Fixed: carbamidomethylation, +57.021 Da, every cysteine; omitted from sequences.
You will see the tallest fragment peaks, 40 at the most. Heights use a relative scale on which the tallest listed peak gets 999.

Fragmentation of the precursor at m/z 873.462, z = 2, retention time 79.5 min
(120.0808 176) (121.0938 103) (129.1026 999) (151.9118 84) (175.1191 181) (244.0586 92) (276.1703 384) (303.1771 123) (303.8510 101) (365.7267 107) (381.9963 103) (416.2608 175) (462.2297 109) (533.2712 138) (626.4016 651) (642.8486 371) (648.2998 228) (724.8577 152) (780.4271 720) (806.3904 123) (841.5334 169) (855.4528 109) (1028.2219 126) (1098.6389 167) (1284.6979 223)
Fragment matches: y13^2+ = 780.4271 | y5 = 626.4016 | internal FK = 276.1703 | y11^2+ = 642.8486 | b6 = 648.2998 | y11 = 1284.6979 | y1 = 175.1191 | Imm-F = 120.0808 | y3 = 416.2608 | y7 = 841.5334 | y9 = 1098.6389 | b5 = 533.2712 | y2 = 303.1771 | b4 = 462.2297
Leading candidate: ADFKADQESKPILQR - secure, 99%
Theoretical neutral mass: 1744.9108 Da | Share of listed intensity explained: 65% | Backbone bonds with an ion: 9 of 14 | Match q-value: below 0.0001 | Measured neutral mass: 1744.909 Da | Order taken from the database: A1-D2, F3-K4, Q7-E8, S9-K10, P11-I12

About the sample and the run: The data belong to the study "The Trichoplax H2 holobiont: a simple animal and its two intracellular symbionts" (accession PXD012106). The sample under study is from Trichoplax sp. H2. The sample: material: whole animals. The digestion used trypsin. Spectra were recorded on Q Exactive using HCD fragmentation.